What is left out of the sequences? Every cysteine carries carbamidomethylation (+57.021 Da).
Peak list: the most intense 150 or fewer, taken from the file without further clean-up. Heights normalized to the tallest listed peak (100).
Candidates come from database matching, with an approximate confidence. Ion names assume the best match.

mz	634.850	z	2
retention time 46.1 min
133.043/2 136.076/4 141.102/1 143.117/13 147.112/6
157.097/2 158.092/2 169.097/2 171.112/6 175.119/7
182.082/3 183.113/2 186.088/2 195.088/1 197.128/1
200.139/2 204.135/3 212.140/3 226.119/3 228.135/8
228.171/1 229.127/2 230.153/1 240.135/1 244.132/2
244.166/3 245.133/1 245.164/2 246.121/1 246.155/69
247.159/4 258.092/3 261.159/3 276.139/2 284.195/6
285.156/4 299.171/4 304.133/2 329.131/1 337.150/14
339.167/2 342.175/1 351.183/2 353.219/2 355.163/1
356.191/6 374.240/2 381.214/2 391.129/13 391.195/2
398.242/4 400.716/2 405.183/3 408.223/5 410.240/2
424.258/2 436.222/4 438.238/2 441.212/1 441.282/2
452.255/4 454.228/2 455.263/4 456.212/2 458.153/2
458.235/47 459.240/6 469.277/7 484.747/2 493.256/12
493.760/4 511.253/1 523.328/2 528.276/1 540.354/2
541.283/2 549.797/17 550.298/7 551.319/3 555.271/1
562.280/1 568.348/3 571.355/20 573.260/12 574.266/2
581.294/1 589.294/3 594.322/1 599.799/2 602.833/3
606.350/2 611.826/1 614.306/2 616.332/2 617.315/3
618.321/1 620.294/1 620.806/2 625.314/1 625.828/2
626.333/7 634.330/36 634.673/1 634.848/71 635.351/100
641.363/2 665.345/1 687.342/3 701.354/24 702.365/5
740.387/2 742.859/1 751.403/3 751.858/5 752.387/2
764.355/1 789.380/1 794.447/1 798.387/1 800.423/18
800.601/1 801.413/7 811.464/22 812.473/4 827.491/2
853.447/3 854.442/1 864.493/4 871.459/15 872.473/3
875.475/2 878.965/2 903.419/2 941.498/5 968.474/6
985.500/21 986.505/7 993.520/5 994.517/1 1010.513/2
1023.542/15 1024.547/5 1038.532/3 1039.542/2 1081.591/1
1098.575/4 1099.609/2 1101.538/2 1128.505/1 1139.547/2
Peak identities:
175.12	y(1)
246.16	y(2)
458.24	y(4)
573.26	y(5)
701.35	y(6)
351.18	y(6)++
800.42	y(7)
400.72	y(7)++
871.46	y(8)
985.50	y(9)
493.26	y(9)++
1098.58	y(10)
549.80	y(10)++
171.11	b(2)
284.20	b(3)
398.24	b(4)
469.28	b(5)
568.35	b(6)
811.46	b(8)
1023.54	b(10)
158.09	y(1)-NH3
229.13	y(2)-NH3
441.21	y(4)-NH3
342.18	y(6)-H2O++
853.45	y(8)-H2O
968.47	y(9)-NH3
484.75	y(9)-NH3++
541.28	y(10)-NH3++
381.21	b(4)-NH3
551.32	b(6)-NH3
143.12	a(2)
441.28	a(5)
626.33	precursor-NH3++
634.85	precursor++
186.09	internal-NA
200.14	internal-IN-CO
228.14	internal-IN
228.17	internal-VK
285.16	internal-NAV
299.17	internal-INA
247.16	y(2) 13C
459.24	y(4) 13C
493.76	y(9)++ 13C
550.30	y(10)++ 13C
574.27	y(5) 13C
635.35	precursor++ 13C
812.47	b(8) 13C
986.51	y(9) 13C
1024.55	b(10) 13C
Suggested sequence: GIINAVKDPDAR (99%)
Mods: none; Chemical formula: C54H93N17O18; Calculated mass: 1267.6884 Da; Explained intensity: 66%; Backbone bonds with an ion: 9 of 11; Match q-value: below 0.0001; Source protein: NADH dehydrogenase [ubiquinone] 1 alpha subcomplex subunit 9, mitochondrial (Ndufa9, G3GUK6); Order taken from the database: G1-I2, P9-D10

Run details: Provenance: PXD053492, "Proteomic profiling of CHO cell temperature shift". Source organism: Cricetulus griseus. The study asks how lowering culture temperature changes the proteome of a monoclonal antibody-producing CHO-K1 cell line. Shake-flask cultures were grown at 37 °C, and after 48 h some flasks were shifted to 31 °C while the others stayed at 37 °C. Cells were sampled for label-free LC-MS/MS proteomics. Experimental condition: strain: CHO-K1 (monoclonal antibody producing); material: cells; medium: SFM-II; treatment: temperature shift to 31 °C. The digestion used trypsin. MS/MS on Orbitrap Eclipse, fragmentation by HCD.